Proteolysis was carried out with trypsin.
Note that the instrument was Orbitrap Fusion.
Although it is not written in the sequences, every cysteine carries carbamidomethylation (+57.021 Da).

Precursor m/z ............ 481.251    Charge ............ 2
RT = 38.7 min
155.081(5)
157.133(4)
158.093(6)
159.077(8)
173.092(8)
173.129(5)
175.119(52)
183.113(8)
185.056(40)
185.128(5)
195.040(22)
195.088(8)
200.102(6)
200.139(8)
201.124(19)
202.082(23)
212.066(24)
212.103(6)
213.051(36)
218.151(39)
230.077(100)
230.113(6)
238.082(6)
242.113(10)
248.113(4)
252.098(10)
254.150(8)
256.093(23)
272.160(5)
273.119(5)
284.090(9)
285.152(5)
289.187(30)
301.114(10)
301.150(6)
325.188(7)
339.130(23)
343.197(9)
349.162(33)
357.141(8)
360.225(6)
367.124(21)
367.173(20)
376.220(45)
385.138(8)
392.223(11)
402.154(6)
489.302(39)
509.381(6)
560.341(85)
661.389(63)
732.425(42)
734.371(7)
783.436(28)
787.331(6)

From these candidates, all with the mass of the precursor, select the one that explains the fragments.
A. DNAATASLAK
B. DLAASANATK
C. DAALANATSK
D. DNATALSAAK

Option D.

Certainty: very high
Fragment assignments:
m/z 155.081: int AT-H2O
m/z 157.133: int AL-CO
m/z 159.077: int SA
m/z 173.092: int AT
m/z 185.128: int AL
m/z 200.139: y2-H2O
m/z 201.124: y2-NH3
m/z 202.082: a2
m/z 212.066: b2-H2O
m/z 212.103: int SAA-H2O
m/z 213.051: b2-NH3
m/z 218.151: y2
m/z 230.077: b2
m/z 230.113: int SAA
m/z 272.160: y3-NH3
m/z 273.119: a3
m/z 284.090: b3-NH3
m/z 289.187: y3
m/z 301.114: b3
m/z 343.197: int ALSA
m/z 376.220: y4
m/z 385.138: b4-NH3
m/z 489.302: y5
m/z 560.341: y6
m/z 661.389: y7
m/z 732.425: y8